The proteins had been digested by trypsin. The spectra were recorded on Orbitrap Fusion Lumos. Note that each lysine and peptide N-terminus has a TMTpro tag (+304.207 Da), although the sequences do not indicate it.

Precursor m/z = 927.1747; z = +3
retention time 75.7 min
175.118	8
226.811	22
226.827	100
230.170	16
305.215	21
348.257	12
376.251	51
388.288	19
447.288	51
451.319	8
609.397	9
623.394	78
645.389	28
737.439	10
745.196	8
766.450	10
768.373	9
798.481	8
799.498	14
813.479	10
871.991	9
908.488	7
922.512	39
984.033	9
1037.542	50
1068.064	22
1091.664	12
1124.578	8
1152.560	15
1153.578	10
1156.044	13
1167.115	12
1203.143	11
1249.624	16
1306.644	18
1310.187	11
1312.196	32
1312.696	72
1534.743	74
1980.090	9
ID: AAPTPAKPMGPN(deam)DYMVIGLAR
ID confidence: very high
Mods: deamidation on N12 | Elemental formula: C112[13C]14H205N27[15N]4O34S2 | Theoretical neutral mass: 2778.5058 Da | Matched intensity: 58% | Bond coverage: 11 of 20 | Order not fixed by the main ion series: P3-T4, P5-A6, P8-M9, Y14-A20
Assignments:
175.12 y1
305.22 cleaved tag
348.26 a1
376.25 b1
447.29 b2
623.39 b7++
645.39 b4
737.44 b9++
799.50 internal PTPAK
813.48 b6
871.99 b12++
922.51 y8
984.03 y15++
1037.54 y9
1068.06 y17++
1152.56 y10
1167.12 y19++
1249.62 y11
1306.64 y12
1534.74 y14